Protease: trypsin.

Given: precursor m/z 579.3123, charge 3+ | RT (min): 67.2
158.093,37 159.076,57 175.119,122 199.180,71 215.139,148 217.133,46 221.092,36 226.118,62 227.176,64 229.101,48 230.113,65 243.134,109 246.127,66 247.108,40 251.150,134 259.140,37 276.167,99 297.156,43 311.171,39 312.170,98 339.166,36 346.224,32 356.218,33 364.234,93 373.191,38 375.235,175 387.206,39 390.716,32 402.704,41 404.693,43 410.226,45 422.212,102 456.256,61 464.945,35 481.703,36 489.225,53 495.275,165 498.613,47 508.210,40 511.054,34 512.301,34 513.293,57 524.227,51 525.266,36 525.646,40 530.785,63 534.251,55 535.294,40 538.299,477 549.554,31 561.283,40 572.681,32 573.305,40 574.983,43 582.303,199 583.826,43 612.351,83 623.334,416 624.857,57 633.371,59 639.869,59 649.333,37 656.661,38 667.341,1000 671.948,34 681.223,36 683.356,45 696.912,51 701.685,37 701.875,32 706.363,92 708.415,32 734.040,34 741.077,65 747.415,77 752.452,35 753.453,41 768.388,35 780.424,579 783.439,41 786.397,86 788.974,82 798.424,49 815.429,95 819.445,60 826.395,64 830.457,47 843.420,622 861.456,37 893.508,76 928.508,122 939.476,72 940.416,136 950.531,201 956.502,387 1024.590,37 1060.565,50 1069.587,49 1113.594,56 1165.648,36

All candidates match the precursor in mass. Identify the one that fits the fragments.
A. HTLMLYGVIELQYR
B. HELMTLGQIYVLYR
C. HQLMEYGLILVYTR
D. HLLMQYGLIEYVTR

HLLMQYGLIEYVTR, listed as D.

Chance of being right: 99%
Peak assignments: 667.341 y5+, 843.420 b7+, 780.424 y6+, 538.299 y4+, 623.334 b5+, 956.502 b8+, 950.531 y8+, 375.235 y3+, 495.275 b4+, 215.139 int. IE-CO, 251.150 b2+, 928.508 a8+, 175.119 y1+, 243.134 int. IE, 422.212 b7++, 276.167 y2+, 312.170 b5++, 815.429 a7+, 364.234 b3+, 786.397 b6+, 893.508 y7+, 939.476 b8-NH3+, 199.180 int. LL-CO, 227.176 int. LL, 826.395 b7-NH3+, 1113.594 y9+, 1069.587 b9+, 573.305 precursor-H2O+++, 535.294 b9++, 373.191 int. LMQ, 259.140 y2-NH3+, 158.093 y1-NH3+, 649.333 y5-H2O+, 221.092 int. YG, 768.388 b6-H2O+, 356.218 int. LIE, 346.224 b3-H2O+, 390.716 y6++